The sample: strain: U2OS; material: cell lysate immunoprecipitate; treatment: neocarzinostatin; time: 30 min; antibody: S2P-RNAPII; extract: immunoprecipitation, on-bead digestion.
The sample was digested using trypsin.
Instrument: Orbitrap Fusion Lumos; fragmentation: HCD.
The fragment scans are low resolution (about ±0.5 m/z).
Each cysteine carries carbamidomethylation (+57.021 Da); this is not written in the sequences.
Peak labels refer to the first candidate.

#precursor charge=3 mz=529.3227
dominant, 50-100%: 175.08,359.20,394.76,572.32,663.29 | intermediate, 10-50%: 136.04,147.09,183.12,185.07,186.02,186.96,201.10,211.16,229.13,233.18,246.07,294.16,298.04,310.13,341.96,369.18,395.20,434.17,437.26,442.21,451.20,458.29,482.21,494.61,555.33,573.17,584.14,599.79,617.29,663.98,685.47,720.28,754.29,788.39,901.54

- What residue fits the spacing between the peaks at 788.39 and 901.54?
  A gap of 113.15 fits leucine or isoleucine (L/I), residue mass 113.08.

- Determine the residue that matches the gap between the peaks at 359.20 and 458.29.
  For a gap of 99.09, the match is valine (V), with residue mass 99.07.

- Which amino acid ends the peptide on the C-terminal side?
  Arginine, written R.

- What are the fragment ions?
  175.08 = y1 | 229.13 = y2-NH3 | 233.18 = a2 | 246.07 = y2 | 359.20 = y3 | 394.76 = b6^2 | 451.20 = b7^2 | 458.29 = y4 | 555.33 = y5-NH3 | 572.32 = y5 | 573.17 = y5 M+1 | 599.79 = y10^2 | 663.29 = y11^2 | 685.47 = y6 | 720.28 = y12^2 | 788.39 = b6 | 901.54 = b7

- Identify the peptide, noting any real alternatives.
  FLKRQDLLNVLAR [99%]

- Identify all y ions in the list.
  y1, y2, y3, y4, y5, y6, y10, y11 and y12.